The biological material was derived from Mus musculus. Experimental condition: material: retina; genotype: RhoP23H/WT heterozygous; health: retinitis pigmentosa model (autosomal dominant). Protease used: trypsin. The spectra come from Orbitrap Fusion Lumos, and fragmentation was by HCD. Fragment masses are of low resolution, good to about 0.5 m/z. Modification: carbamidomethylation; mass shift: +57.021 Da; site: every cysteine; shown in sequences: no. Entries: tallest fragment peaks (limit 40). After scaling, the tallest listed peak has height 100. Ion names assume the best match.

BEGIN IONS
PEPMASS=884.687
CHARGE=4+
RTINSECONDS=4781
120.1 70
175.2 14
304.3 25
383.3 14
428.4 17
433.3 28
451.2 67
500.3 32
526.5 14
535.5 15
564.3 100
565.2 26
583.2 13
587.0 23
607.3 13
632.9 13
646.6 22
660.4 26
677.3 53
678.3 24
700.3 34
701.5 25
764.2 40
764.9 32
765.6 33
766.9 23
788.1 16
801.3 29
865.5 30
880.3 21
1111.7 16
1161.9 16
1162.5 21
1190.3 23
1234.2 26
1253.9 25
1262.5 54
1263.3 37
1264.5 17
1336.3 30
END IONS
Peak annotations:
y1 +R	175.2
y2 +E	304.3
y3 +M[Oxidation]	451.2
y4 +L	564.3
y5 +L	677.3
y6 +S	764.2
y7 +T	865.5
y9(2+) +GF	535.5
y11(2+) +GS	607.3
b4	428.4
b11(2+)	587.0
b22(2+)	1161.9
b23(2+) +G	1190.3
b25(2+) +SG	1262.5
y7(2+) or y3-H2O	433.3
b12(2+) or y5-NH3	660.4
precursor-H2O(4+)	880.3
immonium F	120.1
y4+i	565.2
y5+i	678.3
Candidate peptides:
- KLADQCTGLQGFLVFHSFGGGTGSGFTSLLM[Oxidation]ER as its M+1 isotope	fair, 75%
- KLADQ[Deamidated]CTGLQGFLVFHSFGGGTGSGFTSLLM[Oxidation]ER	speculative, 5%
- KLADQCTGLQ[Deamidated]GFLVFHSFGGGTGSGFTSLLM[Oxidation]ER	speculative, 5%